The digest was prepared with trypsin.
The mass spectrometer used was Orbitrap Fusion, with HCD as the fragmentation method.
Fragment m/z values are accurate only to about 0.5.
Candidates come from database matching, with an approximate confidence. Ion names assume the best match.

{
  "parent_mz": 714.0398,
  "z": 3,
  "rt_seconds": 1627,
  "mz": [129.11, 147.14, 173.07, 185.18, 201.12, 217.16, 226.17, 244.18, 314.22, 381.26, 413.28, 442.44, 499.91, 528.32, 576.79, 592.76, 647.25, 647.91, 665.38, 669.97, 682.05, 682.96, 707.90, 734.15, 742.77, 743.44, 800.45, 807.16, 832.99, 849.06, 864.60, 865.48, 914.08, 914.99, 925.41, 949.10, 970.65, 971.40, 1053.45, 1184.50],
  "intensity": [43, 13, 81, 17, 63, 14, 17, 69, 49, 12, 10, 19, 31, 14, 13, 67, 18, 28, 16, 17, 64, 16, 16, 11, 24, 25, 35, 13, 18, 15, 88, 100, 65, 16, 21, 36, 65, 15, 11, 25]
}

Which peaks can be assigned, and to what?
y1 +K 147.14; y2 +P 244.18; y3 +H 381.26; y4 +F 528.32; y5 +H 665.38; y7 +EM 925.41; y8 +K 1053.45; y9 +M 1184.50; y9(2+) 592.76; y12(2+) +TQA 742.77; y13(2+) +D 800.45; y14(2+) +K 864.60; y14(3+) 576.79; y15(2+) +V 914.08; y16(2+) +L 970.65; b2 +SI 201.12; b3 +L 314.22; b4 +V 413.28; b14(2+) 807.16; b16(2+) +FH 949.10; y1-H2O 129.11; y2-H2O 226.17; a2 173.07; y5-H2O or y16(3+) 647.25

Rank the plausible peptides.
  SILVKDTQAMKEMHFHPK [0.99]

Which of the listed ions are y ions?
y1, y2, y3, y4, y5, y7, y8, y9, y12, y13, y14, y15 and y16.

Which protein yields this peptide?
Pyruvate carboxylase, mitochondrial (Pc, Q05920), residues 1086 to 1103; the same sequence is also encoded elsewhere (other genes: 1).